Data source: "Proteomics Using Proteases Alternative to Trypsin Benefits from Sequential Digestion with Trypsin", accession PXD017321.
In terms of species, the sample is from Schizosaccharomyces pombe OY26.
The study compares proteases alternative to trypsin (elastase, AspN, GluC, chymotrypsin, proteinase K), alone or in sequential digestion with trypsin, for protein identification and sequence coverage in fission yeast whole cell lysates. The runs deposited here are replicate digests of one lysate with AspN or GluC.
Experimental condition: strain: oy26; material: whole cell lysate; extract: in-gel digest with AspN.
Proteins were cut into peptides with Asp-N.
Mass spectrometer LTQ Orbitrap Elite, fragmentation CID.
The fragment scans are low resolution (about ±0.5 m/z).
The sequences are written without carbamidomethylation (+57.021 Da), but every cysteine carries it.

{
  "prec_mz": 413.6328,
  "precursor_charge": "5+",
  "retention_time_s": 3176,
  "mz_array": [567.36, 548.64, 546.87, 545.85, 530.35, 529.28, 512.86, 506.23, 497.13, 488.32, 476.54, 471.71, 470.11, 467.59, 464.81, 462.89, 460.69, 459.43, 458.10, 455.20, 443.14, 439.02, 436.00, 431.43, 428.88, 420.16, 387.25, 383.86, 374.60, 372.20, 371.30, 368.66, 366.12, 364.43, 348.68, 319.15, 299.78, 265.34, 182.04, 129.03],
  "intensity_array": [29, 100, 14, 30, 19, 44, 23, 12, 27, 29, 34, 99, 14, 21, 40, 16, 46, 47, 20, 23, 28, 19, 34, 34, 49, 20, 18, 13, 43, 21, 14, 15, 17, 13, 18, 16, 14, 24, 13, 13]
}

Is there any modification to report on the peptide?
No, nothing to report.

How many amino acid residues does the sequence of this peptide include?
Its length is 17 residues.

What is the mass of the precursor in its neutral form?
By the relation M = (m/z − 1.00728) × 5, M is 2063.128 Da.

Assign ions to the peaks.
y1 = 182.04, y2 = 319.15, y4 = 529.28, y4^2 = 265.34, y7^2 = 436.00, y9^2 = 548.64, b6^2 = 372.20, b7^2 = 428.88, b4-18 = 455.20, y4+i = 530.35

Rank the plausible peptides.
#1 DDKNRNLLPKNVKPIHY, 99%

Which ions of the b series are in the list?
b6 and b7.